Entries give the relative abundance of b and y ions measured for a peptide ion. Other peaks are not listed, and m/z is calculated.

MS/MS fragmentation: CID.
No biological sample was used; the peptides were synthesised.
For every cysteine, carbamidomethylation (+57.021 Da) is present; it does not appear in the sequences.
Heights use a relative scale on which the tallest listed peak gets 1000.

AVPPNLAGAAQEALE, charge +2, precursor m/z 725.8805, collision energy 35
261.145; 127 "y2"
268.166; 10 "b3"
332.182; 34 "y3"
365.218; 10 "b4"
461.224; 106 "y4"
479.261; 106 "b5"
589.283; 203 "y5"
592.345; 260 "b6"
660.320; 338 "y6"
663.382; 472 "b7"
720.404; 2 "b8"
731.357; 7 "y7"
788.378; 464 "y8"
791.441; 457 "b9"
859.416; 250 "y9"
862.478; 250 "b10"
972.500; 107 "y10"
990.537; 272 "b11"
1086.543; 14 "y11"
1119.579; 381 "b12"
1183.595; 9 "y12"
1190.616; 1000 "b13"
1280.648; 26 "y13"
1303.700; 175 "b14"

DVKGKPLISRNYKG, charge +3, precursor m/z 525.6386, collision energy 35
172.102; 3 "b3++"
184.102; 10 "y3++"
200.613; 10 "b4++"
204.134; 31 "y2"
215.103; 58 "b2"
241.124; 14 "y4++"
264.661; 7 "b5++"
313.187; 26 "b6++"
319.174; 18 "y5++"
343.198; 18 "b3"
362.690; 21 "y6++"
367.198; 36 "y3"
400.219; 41 "b4"
419.233; 48 "y7++"
426.271; 70 "b8++"
524.301; 33 "y9++"
528.314; 25 "b5"
547.838; 47 "b10++"
588.348; 135 "y10++"
616.859; 1000 "y11++"
625.367; 19 "b6"
637.342; 136 "y5"
680.907; 747 "y12++"
686.391; 230 "b12++"
724.374; 210 "y6"
730.441; 32 "y13++"
738.451; 32 "b7"
750.438; 46 "b13++"
837.458; 131 "y7"
851.535; 14 "b8"
938.567; 2 "b9"
950.542; 19 "y8"
1047.595; 90 "y9"
1175.690; 1 "y10"
1208.711; 1 "b11"
1232.711; 1 "y11"

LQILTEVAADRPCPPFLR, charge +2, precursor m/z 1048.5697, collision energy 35
355.234; 46 "b3"
468.318; 20 "b4"
532.324; 23 "y4"
569.366; 88 "b5"
579.298; 22 "y9++"
614.816; 45 "y10++"
629.377; 191 "y5"
650.335; 39 "y11++"
654.370; 22 "b12++"
698.408; 51 "b6"
699.869; 341 "y12++"
734.385; 19 "b13++"
764.390; 35 "y13++"
789.408; 58 "y6"
797.477; 74 "b7"
831.438; 28 "b15++"
868.514; 114 "b8"
871.456; 79 "y15++"
886.460; 1000 "y7"
927.998; 73 "y16++"
939.551; 49 "b9"
961.514; 12 "b17++"
1042.562; 13 "y8"
1054.578; 28 "b10"
1157.588; 21 "y9"
1210.679; 218 "b11"
1228.625; 27 "y10"
1299.663; 19 "y11"
1307.732; 10 "b12"
1398.731; 17 "y12"
1467.762; 142 "b13"
1527.774; 6 "y13"
1564.815; 19 "b14"
1628.821; 9 "y14"
1661.868; 2 "b15"
1741.905; 9 "y15"
1808.936; 23 "b16"
1854.990; 3 "y16"
1922.020; 99 "b17"

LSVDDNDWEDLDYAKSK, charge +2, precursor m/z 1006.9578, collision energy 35
300.192; 9 "b3"
362.240; 89 "y3"
415.219; 83 "b4"
433.277; 151 "y4"
470.243; 11 "y8++"
530.246; 82 "b5"
596.340; 568 "y5"
644.289; 32 "b6"
685.317; 33 "y11++"
711.367; 361 "y6"
742.339; 271 "y12++"
759.316; 311 "b7"
799.852; 450 "y13++"
824.451; 836 "y7"
857.366; 417 "y14++"
890.389; 35 "b15++"
906.900; 531 "y15++"
933.905; 28 "b16++"
939.478; 569 "y8"
945.395; 55 "b8"
950.416; 277 "y16++"
1068.521; 453 "y9"
1074.438; 52 "b9"
1189.464; 383 "b10"
1254.600; 1000 "y10"
1302.548; 48 "b11"
1369.627; 212 "y11"
1417.575; 326 "b12"
1483.670; 446 "y12"
1580.639; 99 "b13"
1598.697; 183 "y13"
1651.676; 48 "b14"
1713.724; 110 "y14"
1779.771; 48 "b15"
1812.792; 15 "y15"
1866.803; 32 "b16"
1899.824; 1 "y16"

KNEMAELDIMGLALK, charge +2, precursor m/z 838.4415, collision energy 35
243.145; 34 "b2"
260.197; 68 "y2"
331.234; 163 "y3"
372.188; 47 "b3"
373.236; 52 "y7++"
444.318; 116 "y4"
466.213; 27 "b8++"
487.291; 17 "y9++"
501.340; 417 "y5"
503.228; 123 "b4"
574.265; 204 "b5"
588.275; 65 "b10++"
632.380; 299 "y6"
673.328; 159 "b12++"
703.308; 514 "b6"
708.847; 28 "b13++"
717.373; 18 "y13++"
745.464; 716 "y7"
765.389; 64 "b14++"
774.394; 198 "y14++"
816.392; 596 "b7"
860.491; 646 "y8"
931.419; 602 "b8"
973.575; 891 "y9"
1044.503; 214 "b9"
1102.618; 876 "y10"
1173.655; 1000 "y11"
1175.543; 395 "b10"
1232.565; 236 "b11"
1304.695; 632 "y12"
1345.649; 278 "b12"
1416.686; 368 "b13"
1433.738; 406 "y13"
1529.770; 282 "b14"
1547.781; 814 "y14"

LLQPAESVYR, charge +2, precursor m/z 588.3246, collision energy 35
175.119; 6 "y1"
227.175; 73 "b2"
327.166; 11 "y5++"
338.182; 49 "y2"
355.234; 278 "b3"
362.685; 12 "y6++"
411.211; 8 "y7++"
437.251; 16 "y3"
452.287; 5 "b4"
475.241; 272 "y8++"
523.324; 19 "b5"
524.283; 67 "y4"
531.783; 17 "y9++"
652.366; 23 "b6"
653.325; 24 "y5"
724.362; 13 "y6"
739.398; 6 "b7"
821.415; 1000 "y7"
838.467; 13 "b8"
949.474; 92 "y8"
1001.530; 4 "b9"
1062.558; 2 "y9"

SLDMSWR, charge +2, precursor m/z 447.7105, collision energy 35
175.119; 31 "y1"
201.123; 237 "b2"
290.139; 1 "y4++"
316.150; 122 "b3"
347.652; 25 "y5++"
361.198; 35 "y2"
404.195; 15 "y6++"
448.230; 1 "y3"
534.223; 21 "b5"
579.271; 128 "y4"
694.298; 1000 "y5"
720.302; 8 "b6"
807.382; 4 "y6"

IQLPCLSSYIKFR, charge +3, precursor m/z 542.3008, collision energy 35
175.119; 1 "y1"
242.150; 176 "b2"
282.187; 1 "y4++"
322.187; 3 "y2"
355.234; 87 "b3"
363.719; 1 "y5++"
450.282; 5 "y3"
450.751; 5 "y7++"
452.287; 3 "b4"
507.293; 3 "y8++"
563.366; 3 "y4"
587.308; 7 "y9++"
635.834; 399 "y10++"
652.358; 1 "b11++"
692.376; 1000 "y11++"
725.401; 1 "b6"
725.892; 1 "b12++"
726.430; 3 "y5"
756.406; 89 "y12++"
812.433; 1 "b7"
813.462; 2 "y6"
899.466; 1 "b8"
900.494; 3 "y7"
1013.578; 2 "y8"
1062.529; 1 "b9"
1173.609; 1 "y9"
1175.613; 1 "b10"